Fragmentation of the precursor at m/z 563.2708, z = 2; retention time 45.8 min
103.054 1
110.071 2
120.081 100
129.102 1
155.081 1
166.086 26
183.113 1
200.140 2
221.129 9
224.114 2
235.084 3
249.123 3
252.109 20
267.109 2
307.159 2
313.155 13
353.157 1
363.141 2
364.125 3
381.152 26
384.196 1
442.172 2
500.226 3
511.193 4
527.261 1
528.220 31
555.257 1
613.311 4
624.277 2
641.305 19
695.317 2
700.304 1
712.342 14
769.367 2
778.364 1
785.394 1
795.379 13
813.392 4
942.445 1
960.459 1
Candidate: NHEFIATFF
Confidence: 0.99
Molecular formula: C55H72N12O14
Theoretical neutral mass: 1124.5291 Da
Bond coverage: 7 of 8
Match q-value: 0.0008
Protein: Protein kinase C delta type (PRKCD, Q05655)
Precursor neutral mass: 1124.527 Da
Interpreted peaks: imm F (120.081), b4 (528.220), y1 (166.086), b3 (381.152), b2 (252.109), b5 (641.305), b6 (712.342), y2 (313.155), b7-H2O (795.379), int. TF-CO (221.129), a5 (613.311), b7 (813.392), b4-NH3 (511.193), b2-NH3 (235.084), b3-NH3 (364.125), int. TF (249.123), a4 (500.226), imm H (110.071), b5-NH3 (624.277), int. HE (267.109), b6-NH3 (695.317), b3-H2O (363.141), a2 (224.114), a7 (785.394), b8-H2O (942.445), b8 (960.459), a3 (353.157), int. HEFI (527.261)

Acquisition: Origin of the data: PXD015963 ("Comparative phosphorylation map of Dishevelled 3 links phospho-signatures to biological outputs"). Sample: Homo sapiens. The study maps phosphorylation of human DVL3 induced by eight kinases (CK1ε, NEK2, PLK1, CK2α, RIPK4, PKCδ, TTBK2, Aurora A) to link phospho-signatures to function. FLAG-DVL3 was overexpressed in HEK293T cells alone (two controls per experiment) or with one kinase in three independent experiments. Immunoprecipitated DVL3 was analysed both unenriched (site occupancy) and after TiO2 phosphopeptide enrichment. The proteins underwent trypsin digestion. How were the spectra acquired? On LTQ Orbitrap Elite, using HCD.